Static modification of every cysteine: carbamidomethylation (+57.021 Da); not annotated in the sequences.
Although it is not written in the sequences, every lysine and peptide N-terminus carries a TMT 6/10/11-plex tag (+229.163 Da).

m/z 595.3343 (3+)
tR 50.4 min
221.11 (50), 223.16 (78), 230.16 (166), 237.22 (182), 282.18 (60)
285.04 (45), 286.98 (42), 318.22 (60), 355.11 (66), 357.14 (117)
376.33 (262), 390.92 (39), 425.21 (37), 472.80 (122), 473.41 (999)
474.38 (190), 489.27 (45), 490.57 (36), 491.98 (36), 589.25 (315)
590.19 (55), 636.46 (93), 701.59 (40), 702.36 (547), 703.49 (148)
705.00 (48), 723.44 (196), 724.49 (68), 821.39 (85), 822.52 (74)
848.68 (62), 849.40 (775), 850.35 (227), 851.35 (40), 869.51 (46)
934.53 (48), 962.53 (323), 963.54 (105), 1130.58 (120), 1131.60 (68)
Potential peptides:
- EDDIFLVSYPK | 99%
Mods: only the fixed ones
Molecular formula: C78[13C]8H132N14[15N]2O24
Calculated mass: 1782.9809 Da
Explained intensity: 79%
Bond coverage: 8 of 10
Organism: Mus musculus
Order taken from the database: E1-D3
Annotated peaks: y2++ = 237.22, y1+ = 376.33, b5++ = 425.21, b6-H2O++ = 472.80, y2+ = 473.41, y2+ iso1 = 474.38, b3+ = 589.25, b3+ iso1 = 590.19, y3+ = 636.46, b4+ = 702.36, b4+ iso1 = 703.49, y4+ = 723.44, y4+ iso1 = 724.49, b5+ = 849.40, b5+ iso1 = 850.35, b6+ = 962.53, b6+ iso1 = 963.54, b8-H2O+ = 1130.58, b8-H2O+ iso1 = 1131.60

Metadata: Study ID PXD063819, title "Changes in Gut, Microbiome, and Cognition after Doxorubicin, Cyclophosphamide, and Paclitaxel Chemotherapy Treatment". The material is from Mus musculus. Proteins were digested with trypsin. Acquisition was done on Orbitrap Eclipse. Fragment m/z values are accurate only to about 0.5.